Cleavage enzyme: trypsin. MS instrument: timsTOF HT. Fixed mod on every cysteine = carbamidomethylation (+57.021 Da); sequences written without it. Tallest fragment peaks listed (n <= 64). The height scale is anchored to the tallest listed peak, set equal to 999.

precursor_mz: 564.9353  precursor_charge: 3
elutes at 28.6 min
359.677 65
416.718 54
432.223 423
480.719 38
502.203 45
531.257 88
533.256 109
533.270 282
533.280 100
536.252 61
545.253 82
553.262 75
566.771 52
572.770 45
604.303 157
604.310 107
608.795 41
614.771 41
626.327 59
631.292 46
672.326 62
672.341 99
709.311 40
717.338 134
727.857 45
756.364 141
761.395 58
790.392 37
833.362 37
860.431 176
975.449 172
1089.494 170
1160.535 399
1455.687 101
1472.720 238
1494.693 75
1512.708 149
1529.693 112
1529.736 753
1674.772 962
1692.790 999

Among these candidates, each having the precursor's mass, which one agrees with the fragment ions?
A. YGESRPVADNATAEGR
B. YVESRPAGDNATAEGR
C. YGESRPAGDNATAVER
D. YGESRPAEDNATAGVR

It is A, YGESRPVADNATAEGR. b and y ions matched: 14 for A, 12 for B, 3 for C and 3 for D.

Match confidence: 99%
Annotated peaks:
y4	432.223
y5 +T	533.270
y6 +A	604.303
y7 2+ +N	359.677
y8 +D	833.362
y13 2+	672.341
y14 +E	1472.720
y15 +G	1529.736
b8	860.431
b9 +D	975.449
b10 +N	1089.494
b10 2+	545.253
b11 +A	1160.535
b12 2+ +T	631.292
y14-NH3	1455.687
y14-H2O 2+	727.857
y15-NH3	1512.708
y15-H2O 2+	756.364
b10-H2O 2+	536.252
parent	1692.790